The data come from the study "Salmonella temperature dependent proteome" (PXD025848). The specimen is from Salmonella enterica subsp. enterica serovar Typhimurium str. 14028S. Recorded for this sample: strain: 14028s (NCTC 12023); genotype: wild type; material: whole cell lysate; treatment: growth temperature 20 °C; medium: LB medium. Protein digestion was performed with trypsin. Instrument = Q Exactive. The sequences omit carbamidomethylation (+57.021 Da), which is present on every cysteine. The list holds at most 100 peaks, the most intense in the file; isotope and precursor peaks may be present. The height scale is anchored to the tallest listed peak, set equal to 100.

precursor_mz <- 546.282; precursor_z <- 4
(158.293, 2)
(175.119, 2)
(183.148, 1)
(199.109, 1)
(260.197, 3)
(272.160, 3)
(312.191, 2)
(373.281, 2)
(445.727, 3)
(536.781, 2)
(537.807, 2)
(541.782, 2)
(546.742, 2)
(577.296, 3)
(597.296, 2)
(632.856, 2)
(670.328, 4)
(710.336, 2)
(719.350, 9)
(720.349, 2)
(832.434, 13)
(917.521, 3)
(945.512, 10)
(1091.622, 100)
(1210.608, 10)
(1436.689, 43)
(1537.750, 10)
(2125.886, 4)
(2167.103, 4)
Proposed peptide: SAIYPLTPEQNAAAHASRER
Assignment confidence: 90%
Elemental formula: C93H148N30O31 | Calculated monoisotopic mass: 2181.0927 Da | Share of listed intensity explained: 33% | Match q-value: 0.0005 | Precursor neutral mass: 2181.099 Da | Order taken from the database: S1-I3, Y4-L6, N11-E19
Annotation:
175.119	y1
541.782	y10^2
1210.608	y11
670.328	y12^2
1436.689	y13
1537.750	y14
272.160	b3
597.296	y11-NH3^2
710.336	y13-NH3^2
312.191	int(PLT)